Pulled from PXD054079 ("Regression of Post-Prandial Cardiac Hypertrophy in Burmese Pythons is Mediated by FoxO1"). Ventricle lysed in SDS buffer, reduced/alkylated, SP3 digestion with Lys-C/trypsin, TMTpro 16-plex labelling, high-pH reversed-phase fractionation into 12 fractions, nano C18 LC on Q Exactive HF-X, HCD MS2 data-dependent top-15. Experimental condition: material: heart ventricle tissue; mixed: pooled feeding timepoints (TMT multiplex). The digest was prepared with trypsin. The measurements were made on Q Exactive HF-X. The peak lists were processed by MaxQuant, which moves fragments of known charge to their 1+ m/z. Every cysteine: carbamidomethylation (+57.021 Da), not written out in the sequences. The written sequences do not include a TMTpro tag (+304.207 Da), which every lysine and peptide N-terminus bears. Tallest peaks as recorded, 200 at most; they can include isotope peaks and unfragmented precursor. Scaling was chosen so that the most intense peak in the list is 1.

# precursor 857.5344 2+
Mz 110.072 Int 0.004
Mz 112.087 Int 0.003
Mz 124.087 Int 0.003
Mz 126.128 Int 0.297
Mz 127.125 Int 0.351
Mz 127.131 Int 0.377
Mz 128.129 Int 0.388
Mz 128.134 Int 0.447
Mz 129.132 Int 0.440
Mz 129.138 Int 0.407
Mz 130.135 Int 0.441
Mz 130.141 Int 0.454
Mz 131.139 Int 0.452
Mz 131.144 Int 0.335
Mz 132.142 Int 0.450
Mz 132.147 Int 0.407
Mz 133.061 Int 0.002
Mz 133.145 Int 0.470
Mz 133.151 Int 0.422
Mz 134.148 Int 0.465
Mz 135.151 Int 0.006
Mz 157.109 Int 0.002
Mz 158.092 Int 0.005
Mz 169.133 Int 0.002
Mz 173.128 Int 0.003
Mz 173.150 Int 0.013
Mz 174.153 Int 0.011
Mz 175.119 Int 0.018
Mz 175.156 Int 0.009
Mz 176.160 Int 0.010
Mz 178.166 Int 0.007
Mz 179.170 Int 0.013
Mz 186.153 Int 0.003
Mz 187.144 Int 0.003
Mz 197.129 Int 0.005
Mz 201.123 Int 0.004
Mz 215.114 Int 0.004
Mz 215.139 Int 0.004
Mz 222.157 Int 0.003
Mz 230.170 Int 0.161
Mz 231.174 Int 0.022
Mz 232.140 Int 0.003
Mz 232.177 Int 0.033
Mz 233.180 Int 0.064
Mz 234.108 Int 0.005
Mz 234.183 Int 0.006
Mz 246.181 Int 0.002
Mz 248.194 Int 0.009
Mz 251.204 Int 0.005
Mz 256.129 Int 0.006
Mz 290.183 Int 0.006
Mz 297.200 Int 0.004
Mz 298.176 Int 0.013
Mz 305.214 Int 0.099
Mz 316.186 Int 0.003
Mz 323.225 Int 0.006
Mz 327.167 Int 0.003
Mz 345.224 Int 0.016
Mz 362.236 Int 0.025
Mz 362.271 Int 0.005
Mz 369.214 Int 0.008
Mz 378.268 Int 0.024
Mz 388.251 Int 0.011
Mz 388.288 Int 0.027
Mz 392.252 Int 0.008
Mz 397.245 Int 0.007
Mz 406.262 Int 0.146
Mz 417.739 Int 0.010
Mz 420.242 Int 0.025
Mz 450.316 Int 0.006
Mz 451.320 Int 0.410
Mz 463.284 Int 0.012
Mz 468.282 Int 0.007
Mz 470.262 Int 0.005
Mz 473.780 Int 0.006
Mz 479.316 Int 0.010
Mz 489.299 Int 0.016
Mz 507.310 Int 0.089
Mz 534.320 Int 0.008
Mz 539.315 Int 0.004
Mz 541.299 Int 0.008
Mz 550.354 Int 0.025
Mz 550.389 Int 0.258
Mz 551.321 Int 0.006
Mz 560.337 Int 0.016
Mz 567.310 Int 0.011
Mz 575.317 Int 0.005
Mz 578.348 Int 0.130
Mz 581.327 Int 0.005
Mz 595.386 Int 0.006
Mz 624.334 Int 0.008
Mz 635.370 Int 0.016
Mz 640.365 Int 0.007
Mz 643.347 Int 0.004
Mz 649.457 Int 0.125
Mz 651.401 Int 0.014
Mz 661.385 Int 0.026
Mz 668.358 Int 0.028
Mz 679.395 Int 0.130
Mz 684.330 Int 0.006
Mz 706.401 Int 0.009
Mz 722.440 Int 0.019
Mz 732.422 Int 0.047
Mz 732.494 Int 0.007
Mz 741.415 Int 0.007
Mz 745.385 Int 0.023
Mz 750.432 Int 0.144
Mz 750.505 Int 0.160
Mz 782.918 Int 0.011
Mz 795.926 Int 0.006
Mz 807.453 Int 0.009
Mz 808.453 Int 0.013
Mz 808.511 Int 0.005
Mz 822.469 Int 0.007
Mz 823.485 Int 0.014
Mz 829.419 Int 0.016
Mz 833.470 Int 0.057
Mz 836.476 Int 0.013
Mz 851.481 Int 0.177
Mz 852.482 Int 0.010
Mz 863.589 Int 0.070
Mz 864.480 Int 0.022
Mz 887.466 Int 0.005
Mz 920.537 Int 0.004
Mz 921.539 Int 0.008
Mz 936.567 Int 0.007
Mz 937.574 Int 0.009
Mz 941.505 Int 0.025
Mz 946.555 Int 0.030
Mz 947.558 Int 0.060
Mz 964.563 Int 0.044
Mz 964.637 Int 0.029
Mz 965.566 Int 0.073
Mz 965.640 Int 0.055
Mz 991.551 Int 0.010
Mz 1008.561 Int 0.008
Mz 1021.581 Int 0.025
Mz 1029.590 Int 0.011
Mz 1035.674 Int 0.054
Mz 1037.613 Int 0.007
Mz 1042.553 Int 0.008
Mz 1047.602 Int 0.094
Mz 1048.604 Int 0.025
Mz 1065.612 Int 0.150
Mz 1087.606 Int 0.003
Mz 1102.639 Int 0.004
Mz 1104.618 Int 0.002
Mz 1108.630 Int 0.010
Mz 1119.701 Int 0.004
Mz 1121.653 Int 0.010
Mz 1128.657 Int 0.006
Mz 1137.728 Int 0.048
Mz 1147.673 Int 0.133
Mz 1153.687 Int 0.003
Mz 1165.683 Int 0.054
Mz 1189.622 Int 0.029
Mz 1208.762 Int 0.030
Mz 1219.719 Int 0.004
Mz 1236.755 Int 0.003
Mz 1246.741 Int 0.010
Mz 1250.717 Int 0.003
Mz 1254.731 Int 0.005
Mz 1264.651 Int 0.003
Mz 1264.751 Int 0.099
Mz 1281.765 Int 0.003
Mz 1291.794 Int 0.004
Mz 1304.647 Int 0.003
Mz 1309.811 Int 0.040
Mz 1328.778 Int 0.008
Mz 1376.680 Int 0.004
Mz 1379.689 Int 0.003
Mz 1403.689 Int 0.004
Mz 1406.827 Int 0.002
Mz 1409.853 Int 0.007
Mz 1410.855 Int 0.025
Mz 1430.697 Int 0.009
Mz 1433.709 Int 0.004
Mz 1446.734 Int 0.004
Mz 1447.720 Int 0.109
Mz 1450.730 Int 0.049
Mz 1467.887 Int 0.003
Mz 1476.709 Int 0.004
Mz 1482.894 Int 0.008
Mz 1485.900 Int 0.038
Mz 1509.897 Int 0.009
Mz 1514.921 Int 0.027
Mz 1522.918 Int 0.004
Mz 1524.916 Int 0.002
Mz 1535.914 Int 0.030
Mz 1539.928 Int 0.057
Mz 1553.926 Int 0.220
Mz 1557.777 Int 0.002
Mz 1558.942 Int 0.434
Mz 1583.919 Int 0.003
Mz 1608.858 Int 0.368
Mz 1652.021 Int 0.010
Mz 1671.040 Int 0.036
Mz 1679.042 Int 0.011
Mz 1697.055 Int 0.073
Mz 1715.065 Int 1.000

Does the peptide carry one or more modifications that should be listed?
No, none to report.

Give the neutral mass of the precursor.
Neutral mass = 2 × (m/z − 1.00728) = 1713.054 Da.

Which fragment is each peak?
y1 +K at 451.320, y2 +V at 550.389, y3 +V at 649.457, y4 +T at 750.505, y5 +L at 863.589, y6 +T at 964.637, y7 +A at 1035.674, b1 +T at 406.262, b2 +T at 507.310, b3 +A at 578.348, b4 +T at 679.395, b5 +A at 750.432, b6 +T at 851.481, b7 +L at 964.563, b8 +T at 1065.612, y4-H2O at 732.494, y8-NH3 at 1119.701, b2-H2O at 489.299, b3-H2O at 560.337, b4-H2O at 661.385, b5-H2O at 732.422, b6-H2O at 833.470, b7-H2O at 946.555, b8-H2O at 1047.602, a1 at 378.268, a2 at 479.316, a3 at 550.354, a4 at 651.401, a5 at 722.440, a6 at 823.485, a7 at 936.567, a8 at 1037.613, internal-TLT-H2O at 298.176, internal-TLT at 316.186, tag ion at 305.214, reporter at 126.128, reporter at 127.125, reporter at 127.131, reporter at 128.129, reporter at 128.134, reporter at 129.132, reporter at 129.138, reporter at 130.135, reporter at 130.141, reporter at 131.139, reporter at 131.144, reporter at 132.142, reporter at 132.147, reporter at 133.145, reporter at 133.151, reporter at 134.148, reporter at 135.151, b6 13C at 852.482, b8-H2O 13C at 1048.604

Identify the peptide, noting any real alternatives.
TTATATLTVVK
Estimated probability: 99%

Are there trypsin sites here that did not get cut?
There are none.

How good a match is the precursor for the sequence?
The calculated m/z is 857.5339, so the error is +0.5 ppm.

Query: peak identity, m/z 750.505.
The identity of the m/z 750.505 peak is y4: the last 4 residues (TVVK), charge 1+.

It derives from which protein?
Titin (TTN, A0A9F5I8Y1), residues 4679 to 4689.